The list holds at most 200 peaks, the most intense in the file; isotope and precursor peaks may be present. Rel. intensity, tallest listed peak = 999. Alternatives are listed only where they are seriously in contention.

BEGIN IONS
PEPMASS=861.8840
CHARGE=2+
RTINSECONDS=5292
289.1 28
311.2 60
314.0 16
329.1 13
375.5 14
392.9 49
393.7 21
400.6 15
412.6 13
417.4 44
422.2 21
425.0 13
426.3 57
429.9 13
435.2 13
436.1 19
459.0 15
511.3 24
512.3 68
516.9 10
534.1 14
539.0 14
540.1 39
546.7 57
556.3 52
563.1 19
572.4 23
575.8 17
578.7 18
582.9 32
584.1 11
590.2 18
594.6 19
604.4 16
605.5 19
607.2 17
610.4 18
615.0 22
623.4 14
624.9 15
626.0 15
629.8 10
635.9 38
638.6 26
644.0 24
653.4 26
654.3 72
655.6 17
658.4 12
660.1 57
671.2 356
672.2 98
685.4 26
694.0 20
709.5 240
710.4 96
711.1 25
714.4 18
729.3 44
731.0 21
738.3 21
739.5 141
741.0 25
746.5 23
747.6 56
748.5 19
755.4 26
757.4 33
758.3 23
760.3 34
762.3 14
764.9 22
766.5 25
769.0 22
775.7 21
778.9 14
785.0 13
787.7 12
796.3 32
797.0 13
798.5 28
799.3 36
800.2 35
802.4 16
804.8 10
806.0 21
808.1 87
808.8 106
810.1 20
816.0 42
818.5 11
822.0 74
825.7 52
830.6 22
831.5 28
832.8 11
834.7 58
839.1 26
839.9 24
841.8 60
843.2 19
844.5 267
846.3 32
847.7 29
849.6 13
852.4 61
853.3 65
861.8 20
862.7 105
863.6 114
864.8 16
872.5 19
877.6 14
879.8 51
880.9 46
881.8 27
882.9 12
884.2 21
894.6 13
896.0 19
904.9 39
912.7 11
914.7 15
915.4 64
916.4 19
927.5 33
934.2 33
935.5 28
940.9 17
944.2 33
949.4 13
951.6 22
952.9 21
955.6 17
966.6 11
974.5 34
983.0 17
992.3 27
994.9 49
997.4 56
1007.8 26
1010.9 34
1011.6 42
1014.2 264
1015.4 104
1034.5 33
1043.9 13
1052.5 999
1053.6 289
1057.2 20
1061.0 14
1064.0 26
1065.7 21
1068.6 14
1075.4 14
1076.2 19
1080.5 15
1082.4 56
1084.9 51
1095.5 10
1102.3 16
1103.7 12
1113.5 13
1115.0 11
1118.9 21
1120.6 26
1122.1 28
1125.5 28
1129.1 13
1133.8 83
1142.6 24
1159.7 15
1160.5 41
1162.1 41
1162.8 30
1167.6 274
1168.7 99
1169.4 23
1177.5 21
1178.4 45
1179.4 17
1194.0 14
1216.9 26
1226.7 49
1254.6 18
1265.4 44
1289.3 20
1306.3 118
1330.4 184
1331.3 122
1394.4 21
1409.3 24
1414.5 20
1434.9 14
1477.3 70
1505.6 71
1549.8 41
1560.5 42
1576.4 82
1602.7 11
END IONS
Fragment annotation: 289.1 y3 | 709.5 y6 | 808.1 y7 | 1052.5 y9 | 1167.6 y10 | 1330.4 y11 | 739.5 y12++ | 392.9 b3 | 671.2 b5 | 915.4 b7 | 1014.2 b8 | 1306.3 b10 | 1505.6 b12 | 1576.4 b13 | 672.2 b5 isotope | 710.4 y6 isotope | 916.4 b7 isotope | 1015.4 b8 isotope | 1053.6 y9 isotope | 1168.7 y10 isotope | 1331.3 y11 isotope
Likeliest peptide: MNM[+15.9949]YDPFVYEQAAK [firm, 98%]
Modifications: oxidation on M3
Calculated mass: 1721.7429 Da
Error: +6.1 ppm
Matched intensity: 42%
Bond coverage: 10 of 13
Protein's organism: Eubacterium maltosivorans

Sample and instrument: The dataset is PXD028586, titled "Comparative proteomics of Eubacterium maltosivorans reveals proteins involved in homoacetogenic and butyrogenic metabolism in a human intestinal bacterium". The sample was taken from Eubacterium maltosivorans. Recorded for this sample: material: cells; time: late exponential phase. The digesting enzyme was trypsin. Which instrument and fragmentation? LTQ Orbitrap and CID. Low-resolution MS/MS; allow 0.5 m/z on fragment masses.